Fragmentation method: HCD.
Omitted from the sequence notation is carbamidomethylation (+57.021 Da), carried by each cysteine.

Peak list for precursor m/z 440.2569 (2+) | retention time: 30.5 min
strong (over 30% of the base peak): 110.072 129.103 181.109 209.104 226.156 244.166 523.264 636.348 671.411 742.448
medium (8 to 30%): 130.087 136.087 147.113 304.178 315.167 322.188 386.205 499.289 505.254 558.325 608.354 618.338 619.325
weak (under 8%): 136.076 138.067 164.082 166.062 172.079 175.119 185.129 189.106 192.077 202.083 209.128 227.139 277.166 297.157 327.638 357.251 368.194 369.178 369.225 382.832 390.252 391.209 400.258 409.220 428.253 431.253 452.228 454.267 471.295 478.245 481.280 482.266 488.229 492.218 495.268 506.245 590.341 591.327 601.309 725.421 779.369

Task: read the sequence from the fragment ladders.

Precursor m/z 440.2569, charge 2+, neutral mass 878.499 Da.

y-ion series, C-terminus onward, starting at 19.018 (water plus a proton):
y1 147.113: +128.095 = K
y2 244.166: +97.053 = P
y3 357.251: +113.085 = L/I
y4 471.295: +114.044 = N
y5 558.325: +87.030 = S
y6 671.411: +113.086 = L/I
y7 742.448: +71.037 = A
Delta (MH+ - last y): 137.06 = H

b ladder (N-terminus first), start = proton (1.007):
b2 209.104: +208.097 = a gap consistent with A + H
b3 322.188: +113.084 = L/I
b4 409.220: +87.032 = S
b5 523.264: +114.044 = N
b6 636.348: +113.084 = L/I
Delta mass, final b ion to full peptide (MH+ minus water): 225.15 = a gap consistent with K + P

The peptide assignment is HALSNLPK, for which the calculated mass is 878.497 Da. Caveat: nothing in these steps tells L from I.

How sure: near certain, 99%
Ions assigned: 244.17: y(2); 110.07: imm(H); 209.10: b(2); 523.26: b(5); 636.35: b(6); 129.10: y(1)-H2O; 226.16: y(2)-H2O; 742.45: y(7); 671.41: y(6); 181.11: a(2); 304.18: b(3)-H2O; 505.25: b(5)-H2O; 147.11: y(1); 608.35: a(6); 315.17: LSN internal; 322.19: b(3); 130.09: y(1)-NH3; 619.33: b(6)-NH3; 558.33: y(5); 618.34: b(6)-H2O; 386.21: ALSN internal; 391.21: b(4)-H2O; 428.25: LSNL internal; 471.30: y(4); 454.27: y(4)-NH3; 357.25: y(3); 202.08: SN internal; 297.16: LSN-H2O internal; 227.14: y(2)-NH3; 495.27: a(5); 185.13: AL internal; 725.42: y(7)-NH3; 409.22: b(4); 431.25: p-H2O(2+)